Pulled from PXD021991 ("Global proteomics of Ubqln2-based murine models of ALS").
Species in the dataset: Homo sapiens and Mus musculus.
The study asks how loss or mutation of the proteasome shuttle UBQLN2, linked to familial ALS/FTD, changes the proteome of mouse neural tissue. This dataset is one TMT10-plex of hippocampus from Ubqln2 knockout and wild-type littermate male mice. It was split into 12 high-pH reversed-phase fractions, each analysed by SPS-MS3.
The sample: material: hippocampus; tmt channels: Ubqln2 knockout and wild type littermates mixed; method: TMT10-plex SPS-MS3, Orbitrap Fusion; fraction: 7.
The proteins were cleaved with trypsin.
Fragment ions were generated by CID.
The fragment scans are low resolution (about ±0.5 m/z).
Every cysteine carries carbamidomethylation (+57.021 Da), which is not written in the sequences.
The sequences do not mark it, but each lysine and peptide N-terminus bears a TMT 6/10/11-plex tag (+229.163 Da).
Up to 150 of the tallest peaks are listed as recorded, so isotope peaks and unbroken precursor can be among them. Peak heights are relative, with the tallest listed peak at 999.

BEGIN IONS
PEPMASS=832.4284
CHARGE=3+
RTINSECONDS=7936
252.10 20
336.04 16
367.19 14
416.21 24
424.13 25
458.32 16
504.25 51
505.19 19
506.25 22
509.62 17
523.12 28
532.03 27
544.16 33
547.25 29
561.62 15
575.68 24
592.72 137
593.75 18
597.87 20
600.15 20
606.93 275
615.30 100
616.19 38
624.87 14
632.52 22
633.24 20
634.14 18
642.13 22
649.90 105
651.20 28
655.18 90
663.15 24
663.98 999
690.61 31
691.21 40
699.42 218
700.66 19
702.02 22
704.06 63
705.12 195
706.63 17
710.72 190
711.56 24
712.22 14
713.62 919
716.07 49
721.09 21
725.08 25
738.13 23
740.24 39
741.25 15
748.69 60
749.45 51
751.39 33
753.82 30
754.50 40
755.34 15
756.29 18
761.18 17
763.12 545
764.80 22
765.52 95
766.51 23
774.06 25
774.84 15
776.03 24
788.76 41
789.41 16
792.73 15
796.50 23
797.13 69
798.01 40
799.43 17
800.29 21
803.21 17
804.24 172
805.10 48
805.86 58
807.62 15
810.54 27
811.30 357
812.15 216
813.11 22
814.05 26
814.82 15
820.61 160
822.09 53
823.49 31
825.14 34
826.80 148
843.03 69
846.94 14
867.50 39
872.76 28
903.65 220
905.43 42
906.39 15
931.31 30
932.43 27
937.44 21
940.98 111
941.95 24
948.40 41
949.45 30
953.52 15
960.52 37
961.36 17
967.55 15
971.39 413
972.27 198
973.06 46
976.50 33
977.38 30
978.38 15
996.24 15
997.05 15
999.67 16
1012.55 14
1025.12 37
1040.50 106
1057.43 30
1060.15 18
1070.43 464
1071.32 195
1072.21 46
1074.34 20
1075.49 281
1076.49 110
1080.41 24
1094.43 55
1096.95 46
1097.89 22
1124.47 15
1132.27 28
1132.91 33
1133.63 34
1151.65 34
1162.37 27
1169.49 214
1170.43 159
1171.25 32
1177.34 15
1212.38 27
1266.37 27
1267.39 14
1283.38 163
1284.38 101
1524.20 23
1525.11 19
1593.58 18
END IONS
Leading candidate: DAMSAVVGDHNVVCPVAQLAGR, probability 0.99
Calculated monoisotopic mass: 2494.2624 Da
Mass error: +0.4 ppm
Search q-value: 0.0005
Measured neutral mass: 2494.263 Da
Order not fixed by the main ion series: D1-M3, V7-D9, P15-V16, Q18-L19, A20-R22
Peaks accounted for:
544.16: y5
547.25: b3
606.93: b10(2+)
615.30: y6
655.18: b11-NH3(2+) or b11-H2O(2+)
663.98: b11(2+)
705.12: b5
710.72: y13(2+)
713.62: b12(2+)
763.12: b13(2+)
804.24: b6
805.10: b6 13C
811.30: y8
812.15: y8 13C
931.31: y18(2+)
940.98: b16(2+)
971.39: y9
972.27: y9 13C
976.50: b17(2+)
1040.50: y20(2+) or b18(2+)
1070.43: y10
1071.32: y10 13C
1075.49: b9
1076.49: b9 13C
1096.95: b19(2+)
1169.49: y11
1170.43: y11 13C
1212.38: b10